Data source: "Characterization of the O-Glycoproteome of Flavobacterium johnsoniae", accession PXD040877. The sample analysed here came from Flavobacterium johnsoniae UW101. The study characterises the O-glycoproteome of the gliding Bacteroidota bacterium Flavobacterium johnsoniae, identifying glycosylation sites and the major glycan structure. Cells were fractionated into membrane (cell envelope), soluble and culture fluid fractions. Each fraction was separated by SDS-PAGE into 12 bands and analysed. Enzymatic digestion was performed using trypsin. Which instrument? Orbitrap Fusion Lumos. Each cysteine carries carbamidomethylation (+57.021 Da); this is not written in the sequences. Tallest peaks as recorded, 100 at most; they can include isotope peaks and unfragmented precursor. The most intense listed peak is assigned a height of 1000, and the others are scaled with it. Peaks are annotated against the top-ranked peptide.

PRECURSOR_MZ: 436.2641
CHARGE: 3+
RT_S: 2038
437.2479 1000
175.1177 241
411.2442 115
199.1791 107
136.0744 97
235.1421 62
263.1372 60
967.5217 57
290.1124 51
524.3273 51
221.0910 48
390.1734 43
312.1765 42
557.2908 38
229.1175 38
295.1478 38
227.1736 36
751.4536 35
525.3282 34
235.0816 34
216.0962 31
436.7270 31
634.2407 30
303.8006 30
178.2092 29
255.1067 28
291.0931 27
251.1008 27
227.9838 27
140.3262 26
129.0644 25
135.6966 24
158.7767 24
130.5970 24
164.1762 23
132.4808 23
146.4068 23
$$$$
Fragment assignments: y(1) (175.12), a(2) (199.18), int(TN) (216.10), b(2) (227.17), int(LD) (229.12), y(2)-NH3 (295.15), y(2) (312.18), y(3) (411.24), y(4) (524.33), y(4) isotope (525.33), y(6) (751.45), y(8) (967.52)
Rank 1: ILLDTNIIVHR
How sure: confident
Alternatives: none
Formula: C59H103N17O16
Monoisotopic mass: 1305.7769 Da
Precursor mass error: -4.9 ppm
Bond coverage: 7 of 10
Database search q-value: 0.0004